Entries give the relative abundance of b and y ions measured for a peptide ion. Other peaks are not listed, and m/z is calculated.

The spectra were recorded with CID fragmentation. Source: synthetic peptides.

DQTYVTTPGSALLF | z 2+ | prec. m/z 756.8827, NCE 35
```
	244.093, 0.010 [b2]
	279.170, 0.040 [y2]
	345.140, 0.010 [b3]
	392.254, 0.020 [y3]
	508.204, 0.050 [b4]
	607.272, 0.200 [b5]
	704.398, 1.000 [y7]
	708.320, 0.350 [b6]
	805.445, 0.400 [y8]
	809.368, 0.500 [b7]
	906.420, 0.330 [b8]
	1005.562, 0.180 [y10]
	1050.474, 0.010 [b10]
	1121.511, 0.030 [b11]
	1168.625, 0.020 [y11]
	1234.595, 0.090 [b12]
	1269.672, 0.030 [y12]
	1347.679, 0.020 [b13]
	1397.731, 0.010 [y13]
```

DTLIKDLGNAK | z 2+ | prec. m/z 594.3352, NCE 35
```
	217.082, 0.070 [b2]
	218.150, 0.030 [y2]
	286.176, 0.010 [b5++]
	330.166, 0.230 [b3]
	332.193, 0.040 [y3]
	373.214, 0.090 [y7++]
	389.214, 0.120 [y4]
	400.232, 0.010 [b7++]
	429.756, 0.180 [y8++]
	443.250, 0.110 [b4]
	485.764, 0.030 [b9++]
	486.298, 0.270 [y9++]
	502.298, 0.600 [y5]
	521.282, 0.130 [b10++]
	536.822, 0.480 [y10++]
	571.345, 0.060 [b5]
	617.325, 0.520 [y6]
	686.372, 0.370 [b6]
	745.420, 1.000 [y7]
	799.456, 0.050 [b7]
	856.477, 0.030 [b8]
	858.504, 0.480 [y8]
	970.520, 0.040 [b9]
	971.588, 0.100 [y9]
	1041.557, 0.110 [b10]
```

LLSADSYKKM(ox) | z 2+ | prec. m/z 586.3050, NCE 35
```
	227.175, 0.160 [b2]
	294.148, 0.080 [y2]
	314.207, 0.060 [b3]
	336.673, 0.020 [y5++]
	385.245, 0.040 [b4]
	394.186, 0.170 [y6++]
	422.243, 0.070 [y3]
	429.705, 0.070 [y7++]
	439.735, 0.070 [b8++]
	473.221, 1.000 [y8++]
	500.271, 0.140 [b5]
	503.782, 0.020 [b9++]
	529.763, 0.400 [y9++]
	672.339, 0.330 [y5]
	750.367, 0.030 [b7]
	787.365, 0.260 [y6]
	858.403, 0.140 [y7]
	878.462, 0.050 [b8]
	945.435, 0.600 [y8]
	1006.557, 0.210 [b9]
```

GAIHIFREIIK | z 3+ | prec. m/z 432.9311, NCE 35
```
	129.066, 0.060 [b2]
	147.113, 0.060 [y1]
	242.150, 0.030 [b3]
	260.197, 0.030 [y2]
	329.716, 0.030 [y5++]
	373.281, 0.030 [y3]
	379.209, 0.060 [b4]
	398.235, 0.110 [b7++]
	403.250, 0.200 [y6++]
	459.792, 0.320 [y7++]
	462.756, 0.280 [b8++]
	492.293, 0.070 [b5]
	502.324, 0.030 [y4]
	519.298, 0.330 [b9++]
	528.322, 1.000 [y8++]
	575.840, 0.200 [b10++]
	584.864, 0.660 [y9++]
	620.382, 0.010 [y10++]
	639.361, 0.010 [b6]
	805.493, 0.050 [y6]
	918.577, 0.030 [y7]
	924.505, 0.020 [b8]
	1037.589, 0.040 [b9]
```